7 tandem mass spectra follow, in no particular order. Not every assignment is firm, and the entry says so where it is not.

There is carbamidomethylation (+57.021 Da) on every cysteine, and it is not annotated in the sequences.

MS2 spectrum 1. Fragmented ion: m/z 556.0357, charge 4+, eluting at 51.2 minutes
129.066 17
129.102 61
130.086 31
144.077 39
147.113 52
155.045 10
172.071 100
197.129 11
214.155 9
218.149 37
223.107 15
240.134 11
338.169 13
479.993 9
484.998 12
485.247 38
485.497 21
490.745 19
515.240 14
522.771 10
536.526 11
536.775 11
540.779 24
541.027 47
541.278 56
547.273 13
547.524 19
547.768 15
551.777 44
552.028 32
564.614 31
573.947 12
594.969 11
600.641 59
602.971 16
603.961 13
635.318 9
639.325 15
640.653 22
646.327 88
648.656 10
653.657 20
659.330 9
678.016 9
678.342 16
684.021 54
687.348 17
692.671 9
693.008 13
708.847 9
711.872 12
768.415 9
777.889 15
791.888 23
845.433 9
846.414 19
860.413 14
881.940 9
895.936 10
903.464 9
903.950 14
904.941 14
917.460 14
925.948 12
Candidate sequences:
- [Carbamyl]-QIHNRIQQLNFRDCHAK | 0.30
- none of these | 0.70
Observed mass: 2220.114 Da
Explained peaks:
129.066 17 unknown
129.102 61 y1-H2O
130.086 31 y1-NH3
144.077 39 a1
147.113 52 y1
155.045 10 unknown
172.071 100 b1
197.129 11 unknown
214.155 9 unknown
218.149 37 y2
223.107 15 unknown
240.134 11 unknown
338.169 13 b5-NH3^2+
479.993 9 unknown
484.998 12 y15^4+
485.247 38 unknown
485.497 21 unknown
490.745 19 unknown
515.240 14 y4
522.771 10 b8-NH3^2+
536.526 11 unknown
536.775 11 unknown
540.779 24 unknown
541.027 47 unknown
541.278 56 unknown
547.273 13 unknown
547.524 19 unknown
547.768 15 unknown
551.777 44 precursor-NH3^4+
552.028 32 precursor-NH3^4+ isotope
564.614 31 unknown
573.947 12 unknown
594.969 11 unknown
600.641 59 y14^3+
602.971 16 unknown
603.961 13 unknown
635.318 9 unknown
639.325 15 unknown
640.653 22 unknown
646.327 88 y15^3+
648.656 10 unknown
653.657 20 unknown
659.330 9 unknown
678.016 9 unknown
678.342 16 unknown
684.021 54 y16^3+
687.348 17 unknown
692.671 9 unknown
693.008 13 unknown
708.847 9 y11^2+
711.872 12 unknown
768.415 9 unknown
777.889 15 unknown
791.888 23 unknown
845.433 9 b13-NH3^2+
846.414 19 unknown
860.413 14 unknown
881.940 9 unknown
895.936 10 unknown
903.464 9 unknown
903.950 14 unknown
904.941 14 unknown
917.460 14 unknown
925.948 12 unknown

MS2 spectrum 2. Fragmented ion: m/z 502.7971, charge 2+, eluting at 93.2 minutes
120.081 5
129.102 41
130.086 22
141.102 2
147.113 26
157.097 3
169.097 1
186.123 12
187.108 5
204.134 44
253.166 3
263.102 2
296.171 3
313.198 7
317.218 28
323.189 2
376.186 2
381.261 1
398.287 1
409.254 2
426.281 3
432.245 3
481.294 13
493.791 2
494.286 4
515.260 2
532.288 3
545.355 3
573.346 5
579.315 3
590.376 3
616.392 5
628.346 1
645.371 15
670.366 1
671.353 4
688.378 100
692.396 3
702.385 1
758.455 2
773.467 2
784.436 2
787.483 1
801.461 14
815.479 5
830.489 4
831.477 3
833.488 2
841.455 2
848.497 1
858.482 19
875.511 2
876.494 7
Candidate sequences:
- [Carbamyl]-IRIFDLGK | 0.90
Modified residues: carbamylation on the N-terminus | Chemical formula: C46H77N13O12 | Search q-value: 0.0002 | Observed mass: 1003.580 Da
Explained peaks:
120.081 5 imm. F
129.102 41 a1
130.086 22 y1-NH3
141.102 2 unknown
147.113 26 y1
157.097 3 b1
169.097 1 unknown
186.123 12 y2-H2O
187.108 5 y2-NH3
204.134 44 y2
253.166 3 unknown
263.102 2 int FD
296.171 3 b2-NH3
313.198 7 b2
317.218 28 y3
323.189 2 unknown
376.186 2 int IFD
381.261 1 unknown
398.287 1 a3
409.254 2 b3-NH3
426.281 3 b3
432.245 3 y4
481.294 13 unknown
493.791 2 precursor-H2O^2+
494.286 4 precursor-NH3^2+
515.260 2 unknown
532.288 3 int RIFD
545.355 3 a4
573.346 5 b4
579.315 3 y5
590.376 3 unknown
616.392 5 unknown
628.346 1 unknown
645.371 15 unknown
670.366 1 b5-H2O
671.353 4 b5-NH3
688.378 100 b5
692.396 3 y6
702.385 1 unknown
758.455 2 unknown
773.467 2 a6
784.436 2 b6-NH3
787.483 1 unknown
801.461 14 b6
815.479 5 unknown
830.489 4 y7-H2O
831.477 3 y7-NH3
833.488 2 unknown
841.455 2 b7-NH3
848.497 1 y7
858.482 19 b7
875.511 2 unknown
876.494 7 unknown

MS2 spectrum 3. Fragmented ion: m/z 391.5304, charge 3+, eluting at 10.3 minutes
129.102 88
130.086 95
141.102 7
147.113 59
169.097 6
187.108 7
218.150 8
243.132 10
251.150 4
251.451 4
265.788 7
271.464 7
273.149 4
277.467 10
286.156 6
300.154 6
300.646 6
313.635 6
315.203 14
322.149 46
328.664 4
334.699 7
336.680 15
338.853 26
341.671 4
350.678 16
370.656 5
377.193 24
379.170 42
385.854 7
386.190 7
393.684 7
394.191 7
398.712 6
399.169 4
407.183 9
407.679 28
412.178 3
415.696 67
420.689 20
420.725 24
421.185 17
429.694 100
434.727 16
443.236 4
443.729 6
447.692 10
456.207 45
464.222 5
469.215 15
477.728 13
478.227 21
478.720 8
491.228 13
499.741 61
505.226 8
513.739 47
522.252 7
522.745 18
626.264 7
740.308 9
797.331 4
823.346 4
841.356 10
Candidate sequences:
- [Carbamyl]-DRRGDNTPAK | 0.30
- none of these | 0.70
Observed mass: 1171.569 Da
Explained peaks:
129.102 88 y1-H2O
130.086 95 y1-NH3
141.102 7 int PA-CO
147.113 59 y1
169.097 6 int PA
187.108 7 unknown
218.150 8 y2
243.132 10 unknown
251.150 4 unknown
251.451 4 unknown
265.788 7 unknown
271.464 7 unknown
273.149 4 unknown
277.467 10 unknown
286.156 6 unknown
300.154 6 unknown
300.646 6 unknown
313.635 6 b5-NH3^2+
315.203 14 y3
322.149 46 b5^2+
328.664 4 unknown
334.699 7 unknown
336.680 15 unknown
338.853 26 y9^3+
341.671 4 unknown
350.678 16 unknown
370.656 5 b6-NH3^2+
377.193 24 unknown
379.170 42 b6^2+
385.854 7 precursor-NH3^3+
386.190 7 precursor-NH3^3+ isotope
393.684 7 unknown
394.191 7 unknown
398.712 6 unknown
399.169 4 unknown
407.183 9 unknown
407.679 28 unknown
412.178 3 unknown
415.696 67 unknown
420.689 20 b7-H2O^2+
420.725 24 unknown
421.185 17 b7-NH3^2+
429.694 100 b7^2+
434.727 16 unknown
443.236 4 unknown
443.729 6 unknown
447.692 10 unknown
456.207 45 unknown
464.222 5 unknown
469.215 15 b8-H2O^2+
477.728 13 unknown
478.227 21 unknown
478.720 8 unknown
491.228 13 unknown
499.741 61 unknown
505.226 8 b9-NH3^2+
513.739 47 b9^2+
522.252 7 unknown
522.745 18 unknown
626.264 7 b5-NH3
740.308 9 b6-NH3
797.331 4 unknown
823.346 4 unknown
841.356 10 b7-NH3

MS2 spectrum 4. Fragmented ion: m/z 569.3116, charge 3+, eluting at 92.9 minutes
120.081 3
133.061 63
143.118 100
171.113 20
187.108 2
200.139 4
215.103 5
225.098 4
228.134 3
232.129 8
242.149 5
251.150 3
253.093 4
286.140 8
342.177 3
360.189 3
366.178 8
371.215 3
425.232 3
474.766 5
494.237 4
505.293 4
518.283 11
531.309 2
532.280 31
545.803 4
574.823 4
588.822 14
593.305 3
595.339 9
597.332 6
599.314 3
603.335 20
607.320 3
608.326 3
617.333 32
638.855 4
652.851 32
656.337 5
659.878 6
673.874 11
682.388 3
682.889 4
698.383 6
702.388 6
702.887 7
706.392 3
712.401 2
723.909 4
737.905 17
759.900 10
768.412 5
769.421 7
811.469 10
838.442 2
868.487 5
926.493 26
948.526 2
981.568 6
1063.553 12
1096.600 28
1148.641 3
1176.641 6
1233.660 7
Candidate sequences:
- GLDVDRLVIDHIQVN | 0.99
Modified residues: none | Chemical formula: C74H124N22O24 | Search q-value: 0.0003 | Observed mass: 1704.913 Da
Explained peaks:
120.081 3 unknown
133.061 63 y1
143.118 100 a2
171.113 20 b2
187.108 2 unknown
200.139 4 int QV-CO
215.103 5 y2-NH3
225.098 4 int DH-CO
228.134 3 int QV
232.129 8 y2
242.149 5 int IQ
251.150 3 int HI
253.093 4 int DH
286.140 8 b3
342.177 3 y3-H2O
360.189 3 y3
366.178 8 int IDH
371.215 3 unknown
425.232 3 unknown
474.766 5 unknown
494.237 4 int DHIQ
505.293 4 unknown
518.283 11 unknown
531.309 2 unknown
532.280 31 unknown
545.803 4 unknown
574.823 4 unknown
588.822 14 unknown
593.305 3 y5-NH3
595.339 9 y10-NH3^2+
597.332 6 unknown
599.314 3 unknown
603.335 20 unknown
607.320 3 unknown
608.326 3 b11-H2O^2+
617.333 32 b11^2+
638.855 4 unknown
652.851 32 y11-NH3^2+
656.337 5 b6
659.878 6 unknown
673.874 11 b12^2+
682.388 3 unknown
682.889 4 unknown
698.383 6 unknown
702.388 6 y12-NH3^2+
702.887 7 y12-NH3^2+ isotope
706.392 3 unknown
712.401 2 unknown
723.909 4 unknown
737.905 17 b13^2+
759.900 10 y13-NH3^2+
768.412 5 y13^2+
769.421 7 b7
811.469 10 unknown
838.442 2 y7
868.487 5 b8
926.493 26 unknown
948.526 2 unknown
981.568 6 b9
1063.553 12 unknown
1096.600 28 b10
1148.641 3 unknown
1176.641 6 unknown
1233.660 7 b11

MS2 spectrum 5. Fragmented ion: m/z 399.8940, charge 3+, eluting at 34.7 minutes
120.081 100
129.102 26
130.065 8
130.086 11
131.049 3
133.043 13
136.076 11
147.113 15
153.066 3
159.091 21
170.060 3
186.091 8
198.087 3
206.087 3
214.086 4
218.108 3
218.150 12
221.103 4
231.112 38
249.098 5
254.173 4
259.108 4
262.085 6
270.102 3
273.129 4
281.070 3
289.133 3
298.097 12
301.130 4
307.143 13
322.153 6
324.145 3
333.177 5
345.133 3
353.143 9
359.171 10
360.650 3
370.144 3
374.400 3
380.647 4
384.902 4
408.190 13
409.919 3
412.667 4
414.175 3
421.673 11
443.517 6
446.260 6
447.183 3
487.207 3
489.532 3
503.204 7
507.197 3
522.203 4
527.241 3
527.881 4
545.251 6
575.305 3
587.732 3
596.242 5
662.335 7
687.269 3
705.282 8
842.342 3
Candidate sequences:
- KHVGLSELDAK isolated at M+1 | 0.90
Modified residues: none | Chemical formula: C52H89N15O17 | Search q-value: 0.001 | Observed mass: 1196.660 Da (M+1 peak)
Explained peaks:
120.081 100 unknown
129.102 26 y1-H2O
130.065 8 unknown
130.086 11 y1-NH3
131.049 3 unknown
133.043 13 unknown
136.076 11 unknown
147.113 15 y1
153.066 3 unknown
159.091 21 unknown
170.060 3 unknown
186.091 8 unknown
198.087 3 unknown
206.087 3 unknown
214.086 4 unknown
218.108 3 unknown
218.150 12 y2
221.103 4 unknown
231.112 38 unknown
249.098 5 unknown
254.173 4 unknown
259.108 4 unknown
262.085 6 unknown
270.102 3 unknown
273.129 4 unknown
281.070 3 unknown
289.133 3 unknown
298.097 12 unknown
301.130 4 unknown
307.143 13 unknown
322.153 6 unknown
324.145 3 unknown
333.177 5 y3
345.133 3 unknown
353.143 9 unknown
359.171 10 unknown
360.650 3 unknown
370.144 3 unknown
374.400 3 unknown
380.647 4 unknown
384.902 4 unknown
408.190 13 unknown
409.919 3 unknown
412.667 4 unknown
414.175 3 unknown
421.673 11 unknown
443.517 6 unknown
446.260 6 y4
447.183 3 unknown
487.207 3 unknown
489.532 3 unknown
503.204 7 unknown
507.197 3 unknown
522.203 4 unknown
527.241 3 unknown
527.881 4 unknown
545.251 6 unknown
575.305 3 y5
587.732 3 unknown
596.242 5 unknown
662.335 7 y6
687.269 3 unknown
705.282 8 unknown
842.342 3 unknown

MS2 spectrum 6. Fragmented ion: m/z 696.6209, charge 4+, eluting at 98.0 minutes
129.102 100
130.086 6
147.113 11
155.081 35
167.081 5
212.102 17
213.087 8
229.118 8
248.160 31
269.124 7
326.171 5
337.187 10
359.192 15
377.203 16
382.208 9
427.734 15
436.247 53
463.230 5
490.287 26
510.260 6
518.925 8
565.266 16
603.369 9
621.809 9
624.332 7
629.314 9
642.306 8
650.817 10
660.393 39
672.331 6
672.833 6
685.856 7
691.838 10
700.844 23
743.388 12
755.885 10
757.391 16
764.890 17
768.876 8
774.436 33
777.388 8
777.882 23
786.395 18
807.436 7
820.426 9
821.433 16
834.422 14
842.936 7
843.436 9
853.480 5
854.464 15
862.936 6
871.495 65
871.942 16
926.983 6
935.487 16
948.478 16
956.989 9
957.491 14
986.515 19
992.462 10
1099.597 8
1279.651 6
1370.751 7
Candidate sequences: not identified
Observed mass: 2782.454 Da

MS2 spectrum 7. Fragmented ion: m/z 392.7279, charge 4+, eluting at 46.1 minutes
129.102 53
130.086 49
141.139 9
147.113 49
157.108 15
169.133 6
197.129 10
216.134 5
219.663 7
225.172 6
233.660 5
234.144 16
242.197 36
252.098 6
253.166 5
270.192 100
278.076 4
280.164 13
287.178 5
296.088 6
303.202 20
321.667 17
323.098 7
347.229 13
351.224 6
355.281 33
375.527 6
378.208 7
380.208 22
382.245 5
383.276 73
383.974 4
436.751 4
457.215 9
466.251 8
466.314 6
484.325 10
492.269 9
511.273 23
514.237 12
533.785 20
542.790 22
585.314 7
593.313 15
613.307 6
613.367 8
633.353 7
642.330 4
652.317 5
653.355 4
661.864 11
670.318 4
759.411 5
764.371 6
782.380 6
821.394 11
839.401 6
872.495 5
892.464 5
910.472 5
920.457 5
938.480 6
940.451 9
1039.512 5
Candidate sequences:
- RLLTET[Dehydrated]LGRQDGVK | 0.85
- none of these | 0.15
Modified residues: dehydration on T6 | Chemical formula: C67H118N22O21 | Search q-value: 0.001 | Observed mass: 1566.882 Da
Explained peaks:
129.102 53 y1-H2O
130.086 49 y1-NH3
141.139 9 unknown
147.113 49 y1
157.108 15 unknown
169.133 6 int T[Dehydrated]L-CO
197.129 10 int T[Dehydrated]L
216.134 5 unknown
219.663 7 unknown
225.172 6 unknown
233.660 5 b4-H2O^2+
234.144 16 unknown
242.197 36 a2
252.098 6 unknown
253.166 5 b2-NH3
270.192 100 b2
278.076 4 unknown
280.164 13 unknown
287.178 5 unknown
296.088 6 unknown
303.202 20 y3
321.667 17 unknown
323.098 7 unknown
347.229 13 unknown
351.224 6 unknown
355.281 33 a3
375.527 6 unknown
378.208 7 unknown
380.208 22 y7^2+
382.245 5 unknown
383.276 73 b3
383.974 4 unknown
436.751 4 y8^2+
457.215 9 int GRQD
466.251 8 unknown
466.314 6 b4-H2O
484.325 10 b4
492.269 9 unknown
511.273 23 unknown
514.237 12 unknown
533.785 20 y10-H2O^2+
542.790 22 y10^2+
585.314 7 unknown
593.313 15 y11^2+
613.307 6 unknown
613.367 8 b5
633.353 7 b11^2+
642.330 4 unknown
652.317 5 unknown
653.355 4 b12-NH3^2+
661.864 11 b12^2+
670.318 4 unknown
759.411 5 y7
764.371 6 unknown
782.380 6 unknown
821.394 11 unknown
839.401 6 unknown
872.495 5 y8
892.464 5 unknown
910.472 5 unknown
920.457 5 unknown
938.480 6 unknown
940.451 9 unknown
1039.512 5 unknown

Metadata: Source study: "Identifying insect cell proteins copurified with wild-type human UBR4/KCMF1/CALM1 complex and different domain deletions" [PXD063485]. The sample originates from Trichoplusia ni. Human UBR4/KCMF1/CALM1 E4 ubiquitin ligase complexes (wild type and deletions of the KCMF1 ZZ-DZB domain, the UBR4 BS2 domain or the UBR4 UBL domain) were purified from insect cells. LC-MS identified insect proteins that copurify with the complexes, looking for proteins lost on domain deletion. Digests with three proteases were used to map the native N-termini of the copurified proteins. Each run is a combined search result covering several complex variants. The sample: strain: High Five cells; material: purified recombinant human UBR4/KCMF1/CALM1 complex with copurified insect proteins; extract: HisTrap affinity and size-exclusion purification. Peptides were produced with trypsin as the protease. These are HCD spectra acquired on Orbitrap Exploris 480.